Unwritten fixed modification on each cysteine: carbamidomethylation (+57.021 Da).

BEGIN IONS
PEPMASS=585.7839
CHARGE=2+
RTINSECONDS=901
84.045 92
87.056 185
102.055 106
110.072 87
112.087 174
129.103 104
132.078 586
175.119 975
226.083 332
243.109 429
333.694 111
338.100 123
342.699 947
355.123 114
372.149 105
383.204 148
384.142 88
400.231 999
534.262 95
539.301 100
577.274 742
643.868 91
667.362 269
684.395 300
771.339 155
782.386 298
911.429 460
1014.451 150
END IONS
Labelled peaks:
mz,ion
400.231,y3
175.119,y1
342.699,y5^2
577.274,precursor-17^2
911.429,y7-17
243.109,b2
226.083,b2-17
684.395,y5
782.386,y6-17
667.362,y5-17
87.056,a1
112.087,imm(R-17)
771.339,b6
383.204,y3-17
355.123,b3-17
102.055,imm(E)
372.149,b3
539.301,y4-17
84.045,imm(E-18)
Match: NQEDQRPQR
Certainty: 0.99
Other contenders: none in contention
Theoretical neutral mass: 1169.5537 Da; Intensity explained: 83%; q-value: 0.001; Protein match: Regulator of G-protein signaling 20 (Rgs20, Q9QZB1); Residues: 76-84; Protein's organism: Mus musculus; Order not shown by the fragments: N1-Q2, Q5-R6, P7-Q8

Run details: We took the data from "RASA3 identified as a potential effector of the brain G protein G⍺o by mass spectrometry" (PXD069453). Taxonomy: Mus musculus. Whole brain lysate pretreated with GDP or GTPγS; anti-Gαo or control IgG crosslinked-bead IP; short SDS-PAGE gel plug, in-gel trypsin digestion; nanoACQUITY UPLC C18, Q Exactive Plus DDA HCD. Recorded for this sample: material: whole brain lysate immunoprecipitate; treatment: anti-Gαo IP, GTPγS; dose: 100 µM nucleotide; extract: gel plug in-gel tryptic digest. Digest: trypsin. Recorded on Q Exactive Plus.